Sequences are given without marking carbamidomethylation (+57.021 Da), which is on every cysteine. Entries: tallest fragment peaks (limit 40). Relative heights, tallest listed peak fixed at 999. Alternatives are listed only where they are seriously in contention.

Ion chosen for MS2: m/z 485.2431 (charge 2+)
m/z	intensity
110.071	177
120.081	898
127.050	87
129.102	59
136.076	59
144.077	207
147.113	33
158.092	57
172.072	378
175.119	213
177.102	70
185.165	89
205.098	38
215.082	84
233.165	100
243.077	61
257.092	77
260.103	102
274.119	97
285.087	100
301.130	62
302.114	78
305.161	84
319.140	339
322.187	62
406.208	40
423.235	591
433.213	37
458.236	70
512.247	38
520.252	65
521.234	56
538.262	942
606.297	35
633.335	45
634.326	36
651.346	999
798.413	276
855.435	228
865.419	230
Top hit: NGFIDTFR
Confidence: 99%
Elemental formula: C44H64N12O13
Theoretical neutral mass: 968.4716 Da
Mass error: +0.1 ppm
Explained intensity: 78%
Backbone bonds with an ion: 7 of 7
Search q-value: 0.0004
Precursor neutral mass: 968.472 Da
Explained peaks: 120.081 (imm. F), 144.077 (a2), 158.092 (y1-17), 172.072 (b2), 175.119 (y1), 177.102 (GF-28 internal), 205.098 (GF internal), 301.130 (b3-18), 302.114 (b3-17), 305.161 (y2-17), 319.140 (b3), 322.187 (y2), 406.208 (y3-17), 423.235 (y3), 520.252 (y4-18), 521.234 (y4-17), 538.262 (y4), 633.335 (y5-18), 651.346 (y5), 798.413 (y6), 855.435 (y7)

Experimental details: Proteins were proteolysed with trypsin. Instrument: Orbitrap Exploris 480; fragmentation: HCD.